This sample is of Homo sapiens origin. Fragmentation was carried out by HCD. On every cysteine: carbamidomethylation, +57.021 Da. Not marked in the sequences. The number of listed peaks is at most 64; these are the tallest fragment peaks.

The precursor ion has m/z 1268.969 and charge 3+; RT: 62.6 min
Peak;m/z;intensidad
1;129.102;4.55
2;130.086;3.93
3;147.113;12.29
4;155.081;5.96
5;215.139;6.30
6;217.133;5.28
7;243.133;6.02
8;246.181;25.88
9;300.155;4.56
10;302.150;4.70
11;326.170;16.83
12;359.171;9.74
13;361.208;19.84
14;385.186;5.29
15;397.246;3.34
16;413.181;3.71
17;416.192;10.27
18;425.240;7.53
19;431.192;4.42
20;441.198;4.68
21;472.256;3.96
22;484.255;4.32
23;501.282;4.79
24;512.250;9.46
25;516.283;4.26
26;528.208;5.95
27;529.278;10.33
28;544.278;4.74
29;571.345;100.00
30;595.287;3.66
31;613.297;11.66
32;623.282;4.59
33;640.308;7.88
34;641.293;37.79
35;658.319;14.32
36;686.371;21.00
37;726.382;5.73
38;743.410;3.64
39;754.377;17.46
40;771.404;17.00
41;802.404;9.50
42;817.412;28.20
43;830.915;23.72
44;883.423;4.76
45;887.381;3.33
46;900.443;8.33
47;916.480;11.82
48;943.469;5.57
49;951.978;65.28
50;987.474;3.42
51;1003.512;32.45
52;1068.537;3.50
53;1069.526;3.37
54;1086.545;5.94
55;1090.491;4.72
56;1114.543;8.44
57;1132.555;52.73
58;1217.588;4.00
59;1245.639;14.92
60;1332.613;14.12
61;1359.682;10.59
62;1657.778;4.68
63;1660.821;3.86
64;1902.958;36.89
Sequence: TEWNLFIDAMLLVAERLEGPFNIESVMDPIDVK
Confidence in the match: 0.90
Alternatives: none found
Calculated mass: 3803.9154 Da | Explained intensity: 62% | Backbone bonds with an ion: 13 of 32 | Protein's organism: Homo sapiens
Peak labels: y1-H2O at 129.10, y1-NH3 at 130.09, y1 at 147.11, int. GP at 155.08, int. LE-CO at 215.14, int. LE at 243.13, y2 at 246.18, int. IDA at 300.16, int. GPF at 302.15, int. DPI at 326.17, int. PFN at 359.17, y3 at 361.21, int. GPFN at 416.19, int. PIDV at 425.24, int. IDAM at 431.19, int. DPID at 441.20, int. PFNI at 472.26, y5 at 571.35, y6 at 686.37, y14++ at 802.40, y7 at 817.41, y15++ at 830.92, y8 at 916.48, y9 at 1003.51, y10-H2O at 1114.54, y10 at 1132.56, y11 at 1245.64, y12 at 1359.68, y15 at 1660.82, prec++ at 1902.96